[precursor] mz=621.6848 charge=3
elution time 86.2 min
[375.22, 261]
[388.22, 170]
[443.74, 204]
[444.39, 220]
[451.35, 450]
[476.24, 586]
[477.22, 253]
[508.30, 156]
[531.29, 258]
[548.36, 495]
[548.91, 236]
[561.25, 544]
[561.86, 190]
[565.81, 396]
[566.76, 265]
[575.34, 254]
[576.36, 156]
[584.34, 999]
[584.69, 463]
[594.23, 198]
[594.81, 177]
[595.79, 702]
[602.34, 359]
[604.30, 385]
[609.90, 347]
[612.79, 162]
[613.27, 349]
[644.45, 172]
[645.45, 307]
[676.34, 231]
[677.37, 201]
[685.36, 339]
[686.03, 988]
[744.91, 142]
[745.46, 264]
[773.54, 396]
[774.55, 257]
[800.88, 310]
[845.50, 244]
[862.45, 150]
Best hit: [+304.2071]-LILEIDGETVTEAR
Certainty: 0.99
Modifications: a TMTpro tag on the N-terminus | Molecular formula: C75[13C]7H140N18[15N]2O28 | Error: +0.2 ppm | Intensity explained: 22% | Bond coverage: 8 of 13 | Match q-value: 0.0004 | Protein's organism: Streptomyces formicae | Neutral mass: 1862.033 Da
Fragment annotation: 375.22 y_3, 476.24 y_4, 477.22 y_4 M+1, 531.29 b_2, 575.34 y_5, 644.45 b_3, 676.34 y_6, 744.91 b_11++, 773.54 b_4, 774.55 b_4 M+1, 862.45 y_8

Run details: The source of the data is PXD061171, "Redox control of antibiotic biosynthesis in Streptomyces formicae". The sample was obtained from Streptomyces formicae. Experimental condition: material: whole-cell biomass; medium: SFM agar; time: 5 days growth. Proteolysis was carried out with trypsin. Instrument used: Orbitrap Eclipse. Fragmentation used: CID. Fragment tolerance: 0.5 m/z.